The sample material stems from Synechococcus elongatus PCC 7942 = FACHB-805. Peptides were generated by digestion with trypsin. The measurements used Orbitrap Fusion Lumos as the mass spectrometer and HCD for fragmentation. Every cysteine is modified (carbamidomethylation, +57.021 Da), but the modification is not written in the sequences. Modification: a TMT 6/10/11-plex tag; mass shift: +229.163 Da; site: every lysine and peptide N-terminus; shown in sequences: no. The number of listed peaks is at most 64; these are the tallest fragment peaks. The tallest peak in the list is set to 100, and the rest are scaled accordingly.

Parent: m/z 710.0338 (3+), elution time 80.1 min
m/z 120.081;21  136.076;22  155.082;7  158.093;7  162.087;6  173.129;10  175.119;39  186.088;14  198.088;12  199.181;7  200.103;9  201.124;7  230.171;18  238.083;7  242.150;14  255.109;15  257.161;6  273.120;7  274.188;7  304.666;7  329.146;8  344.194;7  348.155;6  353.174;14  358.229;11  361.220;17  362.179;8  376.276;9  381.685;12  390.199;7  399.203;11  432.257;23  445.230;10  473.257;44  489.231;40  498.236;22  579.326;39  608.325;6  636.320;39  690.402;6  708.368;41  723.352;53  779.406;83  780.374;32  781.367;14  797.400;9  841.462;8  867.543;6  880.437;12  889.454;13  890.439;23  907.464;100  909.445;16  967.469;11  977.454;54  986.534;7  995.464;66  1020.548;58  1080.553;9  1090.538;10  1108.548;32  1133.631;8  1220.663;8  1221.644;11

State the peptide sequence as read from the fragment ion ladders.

Precursor: m/z 710.0338; charge: 3+; neutral mass: 2127.080 Da.

Here is the y series, read from the C-terminus and starting from water plus a proton (19.018):
y1 175.119: +156.101 = R
y2 274.188: +99.069 = V
y3 361.220: +87.032 = S
y4 432.257: +71.037 = A
y5 579.326: +147.069 = F
y6 708.368: +129.042 = E
y7 779.406: +71.038 = A
y8 907.464: +128.058 = Q
y9 1020.548: +113.084 = L/I
y10 1133.631: +113.083 = L/I
y11 1220.663: +87.032 = S
Step from the final y ion to the whole peptide (MH+): 907.42 = a gap of unknown composition

b series (read from the N-terminus; start 1.007, a proton):
b1 358.229: +357.222 = Q with the terminal +229.16
b2 473.257: +115.028 = D
b3 636.320: +163.063 = Y
b4 723.352: +87.032 = S
b5 780.374: +57.022 = G
b7 995.464: +215.090 = possibly N + T, or Q + S
b8 1108.548: +113.084 = L/I
b9 1221.644: +113.096 = L/I

Joining the ladders at b 780.374 and y 1220.663: 128.06 = Q

Assigned peptide QDYSGQSLIQAEFASVR, theoretical mass 2127.080 Da. The ladders do not distinguish L from I.

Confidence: firm
Peak identities:
| m/z | ion |
|---|---|
| 175.119 | y1 +R |
| 274.188 | y2 +V |
| 361.220 | y3 +S |
| 432.257 | y4 +A |
| 579.326 | y5 +F |
| 708.368 | y6 +E |
| 779.406 | y7 +A |
| 907.464 | y8 +Q |
| 1020.548 | y9 +I |
| 1133.631 | y10 +L |
| 1220.663 | y11 +S |
| 358.229 | b1 +Q |
| 473.257 | b2 +D |
| 636.320 | b3 +Y |
| 723.352 | b4 +S |
| 780.374 | b5 +G |
| 995.464 | b7 +QS |
| 1108.548 | b8 +L |
| 1221.644 | b9 +I |
| 158.093 | y1-NH3 |
| 257.161 | y2-NH3 |
| 344.194 | y3-NH3 |
| 889.454 | y8-H2O |
| 445.230 | y8-H2O^2 |
| 977.454 | b7-H2O |
| 1090.538 | b8-H2O |
| 608.325 | a3 |
| 967.469 | a7 |
| 1080.553 | a8 |
| 173.129 | int SL-CO |
| 186.088 | int GQ |
| 200.103 | int QA |
| 201.124 | int SL |
| 242.150 | int IQ |
| 255.109 | int SGQ-H2O |
| 273.120 | int SGQ |
| 329.146 | int QAE |
| 348.155 | int AEF |
| 120.081 | immonium F |
| 136.076 | immonium Y |
| 230.171 | intact tag |
| 781.367 | b5+i |